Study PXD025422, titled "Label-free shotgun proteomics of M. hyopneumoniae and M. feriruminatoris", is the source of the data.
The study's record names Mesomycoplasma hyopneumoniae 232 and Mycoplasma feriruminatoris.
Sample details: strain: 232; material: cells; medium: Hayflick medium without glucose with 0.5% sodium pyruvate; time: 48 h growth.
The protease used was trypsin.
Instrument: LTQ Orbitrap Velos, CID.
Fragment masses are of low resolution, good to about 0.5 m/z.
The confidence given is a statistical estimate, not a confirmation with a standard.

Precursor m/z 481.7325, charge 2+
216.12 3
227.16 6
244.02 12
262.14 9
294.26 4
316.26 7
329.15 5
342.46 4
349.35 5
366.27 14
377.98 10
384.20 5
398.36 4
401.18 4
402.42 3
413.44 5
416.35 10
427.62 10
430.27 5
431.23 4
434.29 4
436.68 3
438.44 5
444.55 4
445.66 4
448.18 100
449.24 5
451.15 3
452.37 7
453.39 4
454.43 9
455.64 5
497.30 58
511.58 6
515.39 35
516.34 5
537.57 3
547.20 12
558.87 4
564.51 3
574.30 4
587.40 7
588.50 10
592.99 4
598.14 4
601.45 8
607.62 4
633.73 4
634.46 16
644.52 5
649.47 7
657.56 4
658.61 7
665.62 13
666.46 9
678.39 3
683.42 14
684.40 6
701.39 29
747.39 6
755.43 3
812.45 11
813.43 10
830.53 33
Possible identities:
1. NTISVWEN (prob. 0.99)
Mods: none
Molecular formula: C42H63N11O15
Bond coverage: 6 of 7
From protein: Acetate kinase (ackA, Q600F0)
Position in protein: 395-402
Species: Mesomycoplasma hyopneumoniae
Measured neutral mass: 961.450 Da
Order taken from the database: N1-T2
Fragment matches: 262.14 y2+; 448.18 y3+; 547.20 y4+; 634.46 y5+; 747.39 y6+; 216.12 b2+; 329.15 b3+; 416.35 b4+; 515.39 b5+; 701.39 b6+; 830.53 b7+; 244.02 y2-H2O+; 430.27 y3-H2O+; 398.36 b4-H2O+; 497.30 b5-H2O+; 683.42 b6-H2O+; 812.45 b7-H2O+; 449.24 y3+ isotope; 516.34 b5+ isotope